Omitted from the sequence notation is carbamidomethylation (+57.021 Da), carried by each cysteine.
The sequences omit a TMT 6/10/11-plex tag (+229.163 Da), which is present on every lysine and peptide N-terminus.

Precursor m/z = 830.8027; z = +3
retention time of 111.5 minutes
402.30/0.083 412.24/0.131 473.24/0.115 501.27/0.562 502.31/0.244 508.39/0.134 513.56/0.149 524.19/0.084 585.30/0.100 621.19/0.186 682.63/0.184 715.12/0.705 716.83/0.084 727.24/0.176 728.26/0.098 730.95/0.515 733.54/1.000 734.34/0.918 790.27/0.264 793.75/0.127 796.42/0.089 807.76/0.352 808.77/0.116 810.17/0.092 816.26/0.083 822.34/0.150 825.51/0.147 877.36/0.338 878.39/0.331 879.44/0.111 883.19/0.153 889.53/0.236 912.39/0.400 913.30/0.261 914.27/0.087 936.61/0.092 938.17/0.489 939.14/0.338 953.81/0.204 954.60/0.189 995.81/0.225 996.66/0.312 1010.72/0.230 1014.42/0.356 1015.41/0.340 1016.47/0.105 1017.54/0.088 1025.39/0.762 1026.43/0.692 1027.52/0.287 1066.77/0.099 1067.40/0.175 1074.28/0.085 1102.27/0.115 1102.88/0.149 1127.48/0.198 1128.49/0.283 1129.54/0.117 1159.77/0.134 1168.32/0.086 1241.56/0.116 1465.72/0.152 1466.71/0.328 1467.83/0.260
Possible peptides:
  DGVPEGQLPQILHYELLAIR | 0.99
Elemental formula: C111[13C]4H185N28[15N]O32; Monoisotopic mass: 2489.3845 Da; Mass error: +0.7 ppm; Explained intensity: 37%; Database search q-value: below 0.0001; Protein: Protein argonaute-1 (Ago1, Q8CJG1); Taxon: Mus musculus
Ion assignments:
ion	m/z
a3	473.24
b3	501.27
b3 M+1	502.31
y5	585.30
y10++	621.19
b5	727.24
b5 M+1	728.26
y12++	733.54
y13++	790.27
b13++	807.76
y7	877.36
b7	912.39
b7 M+1	913.30
y8	1014.42
b8	1025.39
b17++	1066.77
b18++	1102.27
y9	1127.48
y12	1465.72

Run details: The sample was obtained from Mus musculus. Peptides were generated by digestion with trypsin. Fragmentation was done with CID. Low-resolution MS/MS; allow 0.5 m/z on fragment masses.